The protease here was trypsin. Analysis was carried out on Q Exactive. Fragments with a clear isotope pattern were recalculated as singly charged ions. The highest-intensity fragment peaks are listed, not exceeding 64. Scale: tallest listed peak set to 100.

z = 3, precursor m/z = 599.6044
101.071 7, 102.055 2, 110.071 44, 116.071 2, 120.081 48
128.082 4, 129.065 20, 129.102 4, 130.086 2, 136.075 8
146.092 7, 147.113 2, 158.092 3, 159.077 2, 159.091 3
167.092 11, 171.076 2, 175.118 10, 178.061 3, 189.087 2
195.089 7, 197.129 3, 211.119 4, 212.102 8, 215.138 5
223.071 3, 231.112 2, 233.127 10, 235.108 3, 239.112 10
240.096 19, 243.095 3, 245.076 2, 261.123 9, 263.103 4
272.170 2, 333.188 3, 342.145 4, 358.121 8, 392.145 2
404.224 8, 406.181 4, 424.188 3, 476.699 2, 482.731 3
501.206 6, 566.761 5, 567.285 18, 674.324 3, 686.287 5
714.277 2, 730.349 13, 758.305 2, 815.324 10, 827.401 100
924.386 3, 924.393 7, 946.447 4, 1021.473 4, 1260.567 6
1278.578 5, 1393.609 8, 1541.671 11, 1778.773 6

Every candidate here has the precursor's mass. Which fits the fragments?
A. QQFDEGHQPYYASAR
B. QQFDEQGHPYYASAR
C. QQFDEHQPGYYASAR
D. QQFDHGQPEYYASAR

Candidate B: QQFDEQGHPYYASAR.

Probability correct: 0.99
Labelled peaks: 175.12 -> y1; 333.19 -> y3; 404.22 -> y4; 567.29 -> y5; 730.35 -> y6; 827.40 -> y7; 482.73 -> y8(2+); 1021.47 -> y9; 1278.58 -> y11; 1393.61 -> y12; 158.09 -> y1-NH3; 946.45 -> y8-H2O; 566.76 -> y10-NH3(2+); 1260.57 -> y11-H2O; 239.11 -> b2-H2O; 240.10 -> b2-NH3; 501.21 -> b4-H2O; 758.31 -> b6-H2O; 815.32 -> b7-H2O; 476.70 -> b8-H2O(2+); 101.07 -> a1; 159.08 -> internal-AS; 233.13 -> internal-PY-CO; 235.11 -> internal-YA; 245.08 -> internal-DE; 261.12 -> internal-PY; 263.10 -> internal-FD; 392.15 -> internal-FDE; 424.19 -> internal-PYY; 102.06 -> immonium E; 110.07 -> immonium H; 120.08 -> immonium F; 136.08 -> immonium Y